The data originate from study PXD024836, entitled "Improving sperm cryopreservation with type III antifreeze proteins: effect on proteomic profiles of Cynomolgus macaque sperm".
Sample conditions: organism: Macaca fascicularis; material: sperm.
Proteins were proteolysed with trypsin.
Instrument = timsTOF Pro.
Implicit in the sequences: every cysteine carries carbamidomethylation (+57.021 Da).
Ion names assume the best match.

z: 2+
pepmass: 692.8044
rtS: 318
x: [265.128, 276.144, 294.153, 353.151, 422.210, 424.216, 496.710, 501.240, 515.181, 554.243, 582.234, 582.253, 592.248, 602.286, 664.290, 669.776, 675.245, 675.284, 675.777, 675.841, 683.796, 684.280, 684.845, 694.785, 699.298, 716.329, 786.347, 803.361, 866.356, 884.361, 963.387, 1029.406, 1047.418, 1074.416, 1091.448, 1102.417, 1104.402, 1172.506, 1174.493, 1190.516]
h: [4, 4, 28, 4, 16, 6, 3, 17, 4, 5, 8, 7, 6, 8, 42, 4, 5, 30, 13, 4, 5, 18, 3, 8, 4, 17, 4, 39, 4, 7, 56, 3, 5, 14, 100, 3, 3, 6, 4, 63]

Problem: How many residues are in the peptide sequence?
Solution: It has 11 residues.

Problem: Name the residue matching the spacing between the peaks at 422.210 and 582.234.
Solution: A residue mass of 160.031, that of cysteine (C) with carbamidomethylation, matches the observed gap of 160.024.

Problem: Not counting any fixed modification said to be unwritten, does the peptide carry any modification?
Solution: None.

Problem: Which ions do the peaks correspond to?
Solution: 276.144 b3-18, 294.153 b3, 422.210 b4, 501.240 y3, 554.243 a5, 582.234 b5, 602.286 y4, 664.290 y10^2, 683.796 precursor-18^2, 684.280 precursor-17^2, 699.298 y5-17, 716.329 y5, 803.361 y6, 866.356 b8-18, 884.361 b8, 963.387 y7, 1029.406 b9-18, 1047.418 b9, 1074.416 y8-17, 1091.448 y8, 1172.506 y9-18, 1190.516 y9

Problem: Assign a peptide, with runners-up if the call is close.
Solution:
#1 GHVQCSNTYYR (very strong)

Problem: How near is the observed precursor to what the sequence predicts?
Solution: Theoretical m/z 692.8068; mass error -3.4 ppm.

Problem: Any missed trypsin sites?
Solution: No.